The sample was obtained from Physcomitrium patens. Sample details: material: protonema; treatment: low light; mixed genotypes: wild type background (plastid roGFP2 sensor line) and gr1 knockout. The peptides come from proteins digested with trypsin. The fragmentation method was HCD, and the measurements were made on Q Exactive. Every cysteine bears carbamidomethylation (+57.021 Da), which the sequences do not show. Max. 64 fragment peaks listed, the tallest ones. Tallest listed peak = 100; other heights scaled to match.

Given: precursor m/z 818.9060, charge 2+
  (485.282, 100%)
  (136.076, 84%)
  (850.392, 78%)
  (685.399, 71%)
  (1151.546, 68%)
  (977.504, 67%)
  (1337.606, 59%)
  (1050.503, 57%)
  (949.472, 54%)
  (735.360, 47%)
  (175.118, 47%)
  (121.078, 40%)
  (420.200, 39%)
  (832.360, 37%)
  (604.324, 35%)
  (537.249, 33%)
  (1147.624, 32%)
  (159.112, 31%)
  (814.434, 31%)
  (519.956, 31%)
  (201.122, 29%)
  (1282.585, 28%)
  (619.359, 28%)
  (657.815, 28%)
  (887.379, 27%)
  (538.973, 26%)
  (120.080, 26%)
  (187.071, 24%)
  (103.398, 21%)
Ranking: {"VSLGETTVDMAIGGMR": "99%"}
Elemental formula: C67H117N19O24S2
Precursor error: +0.9 ppm
Bonds covered: 9 of 15
From protein: Citrate synthase (LOC112290662, A9RZ27)
Location: 60-75
Measured neutral mass: 1635.797 Da
Assignments:
  (485.282, 100%) = n/a
  (136.076, 84%) = n/a
  (850.392, 78%) = y8
  (685.399, 71%) = n/a
  (1151.546, 68%) = y11
  (977.504, 67%) = n/a
  (1337.606, 59%) = y13
  (1050.503, 57%) = y10
  (949.472, 54%) = y9
  (735.360, 47%) = y7
  (175.118, 47%) = y1
  (121.078, 40%) = n/a
  (420.200, 39%) = y4
  (832.360, 37%) = n/a
  (604.324, 35%) = y6
  (537.249, 33%) = n/a
  (1147.624, 32%) = n/a
  (159.112, 31%) = a2
  (814.434, 31%) = n/a
  (519.956, 31%) = n/a
  (201.122, 29%) = internal-SL
  (1282.585, 28%) = n/a
  (619.359, 28%) = n/a
  (657.815, 28%) = n/a
  (887.379, 27%) = n/a
  (538.973, 26%) = n/a
  (120.080, 26%) = n/a
  (187.071, 24%) = internal-GE
  (103.398, 21%) = n/a